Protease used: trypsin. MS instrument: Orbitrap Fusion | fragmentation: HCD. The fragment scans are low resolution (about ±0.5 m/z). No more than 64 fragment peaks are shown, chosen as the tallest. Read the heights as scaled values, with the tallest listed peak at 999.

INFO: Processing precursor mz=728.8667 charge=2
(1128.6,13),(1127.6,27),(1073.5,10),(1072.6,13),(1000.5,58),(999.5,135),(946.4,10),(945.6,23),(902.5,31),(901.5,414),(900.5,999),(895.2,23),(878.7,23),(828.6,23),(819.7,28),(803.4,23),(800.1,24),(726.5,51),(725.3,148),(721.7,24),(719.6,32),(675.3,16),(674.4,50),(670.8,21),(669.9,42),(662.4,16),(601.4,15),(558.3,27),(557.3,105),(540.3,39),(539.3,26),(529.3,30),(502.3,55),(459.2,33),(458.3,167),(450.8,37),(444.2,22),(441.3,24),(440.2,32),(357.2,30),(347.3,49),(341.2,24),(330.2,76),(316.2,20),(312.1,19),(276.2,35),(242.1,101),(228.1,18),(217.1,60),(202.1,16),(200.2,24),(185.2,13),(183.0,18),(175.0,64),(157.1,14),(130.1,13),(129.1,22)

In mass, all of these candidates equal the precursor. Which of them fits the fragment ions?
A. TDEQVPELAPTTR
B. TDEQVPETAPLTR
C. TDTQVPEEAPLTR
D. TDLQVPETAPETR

TDLQVPETAPETR, choice D.

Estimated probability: 0.99
Explained peaks:
| m/z | ion |
|---|---|
| 175.0 | y1+ +R |
| 276.2 | y2+ +T |
| 502.3 | y4+ +PE |
| 674.4 | y6+ +TA |
| 803.4 | y7+ +E |
| 900.5 | y8+ +P |
| 450.8 | y8++ |
| 999.5 | y9+ +V |
| 1127.6 | y10+ +Q |
| 217.1 | b2+ +TD |
| 330.2 | b3+ +L |
| 458.3 | b4+ +Q |
| 557.3 | b5+ +V |
| 157.1 | y1-H2O+ |
| 312.1 | b3-H2O+ |
| 440.2 | b4-H2O+ |
| 539.3 | b5-H2O+ |
| 540.3 | b5-NH3+ |
| 529.3 | a5+ |
| 459.2 | b4+ M+1 |
| 558.3 | b5+ M+1 |
| 675.3 | y6+ M+1 |
| 901.5 | y8+ M+1 |
| 1000.5 | y9+ M+1 |
| 1128.6 | y10+ M+1 |